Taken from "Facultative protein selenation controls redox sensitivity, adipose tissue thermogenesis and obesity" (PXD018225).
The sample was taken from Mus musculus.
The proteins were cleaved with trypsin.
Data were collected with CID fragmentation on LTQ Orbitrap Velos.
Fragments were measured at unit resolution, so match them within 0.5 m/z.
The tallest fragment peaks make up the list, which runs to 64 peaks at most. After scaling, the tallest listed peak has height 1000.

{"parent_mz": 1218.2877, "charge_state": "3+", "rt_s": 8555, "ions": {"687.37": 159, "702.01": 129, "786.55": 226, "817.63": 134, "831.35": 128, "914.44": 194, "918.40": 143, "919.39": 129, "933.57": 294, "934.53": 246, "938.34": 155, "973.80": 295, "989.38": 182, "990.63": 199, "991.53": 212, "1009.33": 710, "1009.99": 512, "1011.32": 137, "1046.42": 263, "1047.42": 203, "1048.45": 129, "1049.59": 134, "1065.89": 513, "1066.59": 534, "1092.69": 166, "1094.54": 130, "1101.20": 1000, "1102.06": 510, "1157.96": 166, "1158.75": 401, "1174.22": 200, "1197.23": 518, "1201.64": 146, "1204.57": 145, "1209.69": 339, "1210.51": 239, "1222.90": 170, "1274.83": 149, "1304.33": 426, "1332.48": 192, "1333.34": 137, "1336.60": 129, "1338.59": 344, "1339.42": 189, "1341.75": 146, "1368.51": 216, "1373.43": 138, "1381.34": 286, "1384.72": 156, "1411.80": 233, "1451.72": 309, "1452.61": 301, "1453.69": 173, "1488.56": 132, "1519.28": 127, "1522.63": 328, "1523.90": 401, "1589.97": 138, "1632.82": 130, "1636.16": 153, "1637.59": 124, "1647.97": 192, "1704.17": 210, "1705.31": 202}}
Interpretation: [TMT6plex]-VLGAHILGPGAGEMVN[Deamidated]EAALALEYGASC[Nethylmaleimide]EDIAR, probability 0.35 or [TMT6plex]-VLGAHILGPGAGEMVNEAALALEYGASC[Nethylmaleimide]EDIAR via the M+1 peak, probability 0.05
Identified fragments, assuming the first: {"y6": 831.35, "y7": 918.40, "y8": 989.38, "y9": 1046.42, "y10": 1209.69, "y11": 1338.59, "y12": 1451.72, "y13": 1522.63, "y18^2": 1011.32, "b7": 933.57, "b8": 990.63, "b17^2": 938.34, "b19^2": 1009.33, "b20^2": 1065.89, "b23^2": 1222.90, "b24^2": 1304.33, "b26^2": 1368.51, "b27^2": 1411.80, "b30^2": 1647.97, "b21-H2O^2": 1092.69, "y9 isotope": 1047.42, "y10 isotope": 1210.51, "y11 isotope": 1339.42, "y12 isotope": 1452.61}